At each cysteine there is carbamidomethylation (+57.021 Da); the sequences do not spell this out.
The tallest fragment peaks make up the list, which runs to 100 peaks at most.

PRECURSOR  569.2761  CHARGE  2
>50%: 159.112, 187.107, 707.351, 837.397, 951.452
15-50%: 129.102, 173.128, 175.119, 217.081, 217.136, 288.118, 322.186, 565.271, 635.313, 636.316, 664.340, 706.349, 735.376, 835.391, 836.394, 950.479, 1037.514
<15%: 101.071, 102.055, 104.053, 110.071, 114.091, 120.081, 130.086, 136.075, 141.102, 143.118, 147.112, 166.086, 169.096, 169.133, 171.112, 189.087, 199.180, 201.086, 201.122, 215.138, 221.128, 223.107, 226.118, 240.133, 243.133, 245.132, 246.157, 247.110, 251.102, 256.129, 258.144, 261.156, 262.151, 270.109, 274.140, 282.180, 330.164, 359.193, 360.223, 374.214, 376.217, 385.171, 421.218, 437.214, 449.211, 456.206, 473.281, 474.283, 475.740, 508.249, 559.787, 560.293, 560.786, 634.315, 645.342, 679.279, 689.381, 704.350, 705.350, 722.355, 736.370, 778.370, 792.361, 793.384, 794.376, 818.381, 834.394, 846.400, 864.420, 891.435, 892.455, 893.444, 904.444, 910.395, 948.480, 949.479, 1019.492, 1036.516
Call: SVSEAVGADFR
How sure: 90%
Intensity explained: 37%
Backbone bonds with an ion: 9 of 10
Protein: Dihydroorotate dehydrogenase (quinone), mitochondrial (AXG93_2278s1050, A0A176WFY0)
Ions assigned:
* 159.11 = a2
* 951.45 = y9
* 187.11 = b2
* 322.19 = y2
* 565.27 = y5
* 735.38 = y7
* 664.34 = y6
* 288.12 = internal SEA
* 175.12 = y1
* 864.42 = y8
* 456.21 = b5-H2O
* 120.08 = imm F
* 274.14 = b3
* 169.10 = b2-H2O
* 385.17 = b4-H2O
* 256.13 = b3-H2O
* 508.25 = y4
* 437.21 = y3
* 270.11 = internal SEA-H2O
* 102.06 = imm E

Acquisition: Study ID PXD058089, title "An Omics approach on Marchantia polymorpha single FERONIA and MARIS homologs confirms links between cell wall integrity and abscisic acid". Sample from Marchantia polymorpha. Peptides were generated by digestion with trypsin. Instrument: Q Exactive Plus (fragmentation by HCD).